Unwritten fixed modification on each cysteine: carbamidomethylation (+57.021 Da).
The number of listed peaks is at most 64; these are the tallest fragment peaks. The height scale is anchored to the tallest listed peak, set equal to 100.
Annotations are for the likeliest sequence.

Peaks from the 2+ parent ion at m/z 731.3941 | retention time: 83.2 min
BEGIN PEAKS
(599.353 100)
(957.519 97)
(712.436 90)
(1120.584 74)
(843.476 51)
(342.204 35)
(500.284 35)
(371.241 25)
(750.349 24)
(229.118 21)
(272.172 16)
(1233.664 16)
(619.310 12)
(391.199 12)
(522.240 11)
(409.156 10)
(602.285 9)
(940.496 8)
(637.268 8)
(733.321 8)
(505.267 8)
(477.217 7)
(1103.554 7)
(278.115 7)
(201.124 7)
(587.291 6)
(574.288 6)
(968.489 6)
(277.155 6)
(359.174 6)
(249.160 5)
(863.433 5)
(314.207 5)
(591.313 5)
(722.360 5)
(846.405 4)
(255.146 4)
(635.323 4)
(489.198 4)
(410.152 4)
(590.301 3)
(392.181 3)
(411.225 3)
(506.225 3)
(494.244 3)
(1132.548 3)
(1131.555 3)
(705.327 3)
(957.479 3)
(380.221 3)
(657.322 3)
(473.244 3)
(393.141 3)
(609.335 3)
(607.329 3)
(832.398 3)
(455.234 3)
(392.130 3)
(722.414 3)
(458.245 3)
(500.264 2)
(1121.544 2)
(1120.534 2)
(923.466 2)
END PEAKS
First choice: unidentified

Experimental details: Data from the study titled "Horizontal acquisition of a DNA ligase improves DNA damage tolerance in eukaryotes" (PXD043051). Organism: Adineta vaga. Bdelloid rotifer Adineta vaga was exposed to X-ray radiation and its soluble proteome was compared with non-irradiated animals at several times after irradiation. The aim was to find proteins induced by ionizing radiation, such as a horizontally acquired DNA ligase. Proteins were digested with trypsin. Recorded on timsTOF Pro.